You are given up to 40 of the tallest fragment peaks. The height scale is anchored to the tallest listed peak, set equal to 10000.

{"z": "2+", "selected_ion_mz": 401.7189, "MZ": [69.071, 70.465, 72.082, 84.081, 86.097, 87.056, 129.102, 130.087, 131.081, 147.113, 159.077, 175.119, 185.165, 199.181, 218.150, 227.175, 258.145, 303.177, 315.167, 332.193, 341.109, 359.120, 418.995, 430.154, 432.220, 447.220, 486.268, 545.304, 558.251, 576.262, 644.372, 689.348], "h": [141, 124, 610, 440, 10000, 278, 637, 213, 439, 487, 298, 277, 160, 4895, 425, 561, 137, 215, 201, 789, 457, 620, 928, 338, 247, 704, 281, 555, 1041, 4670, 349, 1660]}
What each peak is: 86.097 -> immonium L/I; 199.181 -> a2+; 576.262 -> y5+; 689.348 -> y6+; 558.251 -> y5-H2O+; 332.193 -> y3+; 447.220 -> y4+; 129.102 -> y1-H2O+; 359.120 -> internal EDN; 227.175 -> b2+; 147.113 -> y1+; 341.109 -> internal EDN-H2O; 84.081 -> immonium K-NH3; 218.150 -> y2+; 430.154 -> internal EDNA; 87.056 -> immonium N; 130.087 -> y1-NH3+; 315.167 -> y3-NH3+
Candidate peptides:
  LIEDNAK, 99%
Theoretical neutral mass: 801.4232 Da; Precursor error: +0.0 ppm; Explained intensity: 86%

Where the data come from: Sample from Flavobacterium johnsoniae. The protease here was trypsin. The mass spectrometer used for acquisition was Q Exactive Plus. Where isotope peaks gave a fragment's charge, it was converted to its singly charged m/z.